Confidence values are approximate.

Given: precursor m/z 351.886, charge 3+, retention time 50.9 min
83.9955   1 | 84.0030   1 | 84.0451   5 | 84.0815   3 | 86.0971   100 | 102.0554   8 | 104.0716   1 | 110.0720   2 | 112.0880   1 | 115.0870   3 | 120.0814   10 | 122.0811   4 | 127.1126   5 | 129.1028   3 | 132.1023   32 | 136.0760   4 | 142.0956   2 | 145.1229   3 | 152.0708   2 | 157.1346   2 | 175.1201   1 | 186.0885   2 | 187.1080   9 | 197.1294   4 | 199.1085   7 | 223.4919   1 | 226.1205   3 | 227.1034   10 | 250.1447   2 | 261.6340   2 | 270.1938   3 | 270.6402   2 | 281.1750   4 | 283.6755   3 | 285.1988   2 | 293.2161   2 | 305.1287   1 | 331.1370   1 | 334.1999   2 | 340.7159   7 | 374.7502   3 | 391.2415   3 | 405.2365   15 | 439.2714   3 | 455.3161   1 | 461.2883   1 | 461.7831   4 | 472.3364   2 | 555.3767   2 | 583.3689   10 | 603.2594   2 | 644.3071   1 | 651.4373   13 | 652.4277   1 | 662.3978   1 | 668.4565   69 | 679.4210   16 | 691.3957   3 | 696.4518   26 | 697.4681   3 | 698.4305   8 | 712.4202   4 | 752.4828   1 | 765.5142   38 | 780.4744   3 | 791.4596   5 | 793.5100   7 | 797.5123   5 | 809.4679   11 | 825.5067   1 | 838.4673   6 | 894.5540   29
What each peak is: immonium L/I at 86.0971; a6 at 668.4565; a7 at 765.5142; y1 at 132.1023; b6 at 696.4518; b6-NH3 at 679.4210; b5 at 583.3689; immonium E at 102.0554; b7 at 793.5100; immonium E-H2O at 84.0451; b8 2+ at 461.7831; immonium K-NH3 at 84.0815; b2 at 270.1938; b5-NH3 2+ at 283.6755; a5 at 555.3767; b4 at 455.3161; immonium R-NH3 at 112.0880
Proposed sequence: RLKGQIPEI [fairly high, 95%]
Formula: C47H84N14O13 | Monoisotopic mass: 1052.6342 Da | Share of listed intensity explained: 59% | Measured neutral mass: 1052.636 Da | Residues whose order the peaks leave open: R1-L2, K3-G4

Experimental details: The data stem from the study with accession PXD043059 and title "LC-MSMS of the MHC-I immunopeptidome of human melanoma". Sample: Homo sapiens. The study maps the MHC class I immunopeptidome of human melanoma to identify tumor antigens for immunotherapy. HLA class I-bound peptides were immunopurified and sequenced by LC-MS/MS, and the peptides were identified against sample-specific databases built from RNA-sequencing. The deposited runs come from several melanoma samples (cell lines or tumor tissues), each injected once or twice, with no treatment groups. Sample conditions: extract: MHC class I immunoprecipitated peptides. Protease: none. Which instrument? orbitrap.